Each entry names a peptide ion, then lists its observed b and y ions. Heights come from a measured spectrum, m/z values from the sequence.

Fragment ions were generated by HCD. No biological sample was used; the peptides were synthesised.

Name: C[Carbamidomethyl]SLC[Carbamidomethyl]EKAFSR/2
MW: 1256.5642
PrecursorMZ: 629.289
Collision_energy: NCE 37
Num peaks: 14
175.12 779 y1+
248.07 609 b2+
262.15 180 y2+
361.15 290 b3+
409.22 280 y3+
449.22 350 y7++
480.26 759 y4+
505.76 190 y8++
549.27 180 y9++
608.35 629 y5+
737.39 659 y6+
897.42 999 y7+
1010.51 500 y8+
1097.54 180 y9+

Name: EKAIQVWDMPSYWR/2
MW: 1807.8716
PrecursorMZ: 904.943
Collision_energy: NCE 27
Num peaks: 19
175.12 100 y1+
258.14 160 b2+
329.18 300 b3+
361.20 80 y2+
442.27 240 b4+
570.32 90 b5+
611.29 50 y4+
669.39 240 b6+
708.35 440 y5+
839.39 609 y6+
855.47 60 b7+
954.41 380 y7+
970.50 170 b8+
1101.54 90 b9+
1140.49 999 y8+
1239.56 659 y9+
1367.62 669 y10+
1480.70 290 y11+
1551.74 300 y12+

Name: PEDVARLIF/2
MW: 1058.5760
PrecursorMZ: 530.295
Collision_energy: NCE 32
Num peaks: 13
166.09 629 y1+
227.10 270 b2+
279.17 80 y2+
334.67 120 b6++
342.13 200 b3+
391.21 220 b7++
548.36 70 y4+
619.39 200 y5+
718.46 290 y6+
781.42 210 b7+
833.49 999 y7+
894.50 110 b8+
962.53 719 y8+

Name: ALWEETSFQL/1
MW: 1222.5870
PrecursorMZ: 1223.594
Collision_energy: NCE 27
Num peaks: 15
185.13 83 b2+
260.16 309 y2+
371.21 416 b3+
407.23 155 y3+
494.26 83 y4+
500.25 725 b4+
595.31 380 y5+
629.29 999 b5+
724.35 131 y6+
730.34 999 b6+
817.37 714 b7+
853.39 71 y7+
964.44 416 b8+
1039.47 202 y8+
1092.50 380 b9+

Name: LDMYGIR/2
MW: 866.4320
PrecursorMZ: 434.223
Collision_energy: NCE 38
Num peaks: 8
175.12 519 y1+
229.12 320 b2+
288.20 60 y2+
345.22 450 y3+
508.29 659 y4+
639.33 999 y5+
693.33 20 b6+
754.36 759 y6+

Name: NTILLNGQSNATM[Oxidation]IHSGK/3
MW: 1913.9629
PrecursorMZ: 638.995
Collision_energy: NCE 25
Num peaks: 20
147.11 20 y1+
204.13 10 y2+
216.10 230 b2+
291.17 60 y3+
329.18 180 b3+
428.23 60 y4+
442.27 80 b4+
531.26 50 y10++
623.80 110 y12++
680.82 420 y13++
688.34 20 y6+
737.36 549 y14++
789.39 80 y7+
793.90 999 y15++
850.44 579 y16++
860.43 20 y8+
900.97 20 y17++
974.47 50 y9+
1061.50 90 y10+
1246.58 50 y12+